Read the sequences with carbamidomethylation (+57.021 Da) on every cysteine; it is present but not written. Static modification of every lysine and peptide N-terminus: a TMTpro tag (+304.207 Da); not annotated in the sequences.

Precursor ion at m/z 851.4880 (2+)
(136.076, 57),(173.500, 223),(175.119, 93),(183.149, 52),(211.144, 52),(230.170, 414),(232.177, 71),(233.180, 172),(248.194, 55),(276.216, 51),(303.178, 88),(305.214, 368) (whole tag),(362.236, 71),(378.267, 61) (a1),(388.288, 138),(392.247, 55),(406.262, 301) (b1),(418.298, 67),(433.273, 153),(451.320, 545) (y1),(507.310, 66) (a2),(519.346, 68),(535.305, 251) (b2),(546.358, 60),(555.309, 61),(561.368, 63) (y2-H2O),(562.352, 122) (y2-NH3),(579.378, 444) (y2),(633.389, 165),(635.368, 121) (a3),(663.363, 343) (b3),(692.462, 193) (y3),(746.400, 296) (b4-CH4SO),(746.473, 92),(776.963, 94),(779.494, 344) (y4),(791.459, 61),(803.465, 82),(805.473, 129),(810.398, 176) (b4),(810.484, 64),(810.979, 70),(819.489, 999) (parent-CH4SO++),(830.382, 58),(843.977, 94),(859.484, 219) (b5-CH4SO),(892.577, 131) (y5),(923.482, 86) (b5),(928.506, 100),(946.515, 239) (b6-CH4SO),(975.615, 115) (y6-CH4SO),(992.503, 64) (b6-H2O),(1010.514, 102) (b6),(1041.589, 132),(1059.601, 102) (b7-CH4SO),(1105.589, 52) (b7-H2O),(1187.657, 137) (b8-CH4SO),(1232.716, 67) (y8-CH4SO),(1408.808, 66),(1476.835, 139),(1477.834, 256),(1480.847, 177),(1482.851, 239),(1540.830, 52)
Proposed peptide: TEQM(ox)ISIQK
Match confidence: 0.99
Mods: oxidation on M4
Elemental formula: C61[13C]14H130N14[15N]4O23S
Calculated monoisotopic mass: 1700.9628 Da
Mass error: -0.8 ppm
Explained intensity: 60%
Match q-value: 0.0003
Protein match: Ephexin-1 (Ngef, Q5BKC9)
Position in protein: 455-463
Taxon: Rattus norvegicus
Neutral mass: 1700.961 Da

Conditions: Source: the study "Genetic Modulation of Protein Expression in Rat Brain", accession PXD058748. Organism: Rattus norvegicus. Experimental condition: material: whole brain. Cleavage enzyme: trypsin. Tandem mass spectra were obtained on Orbitrap Fusion by means of HCD fragmentation.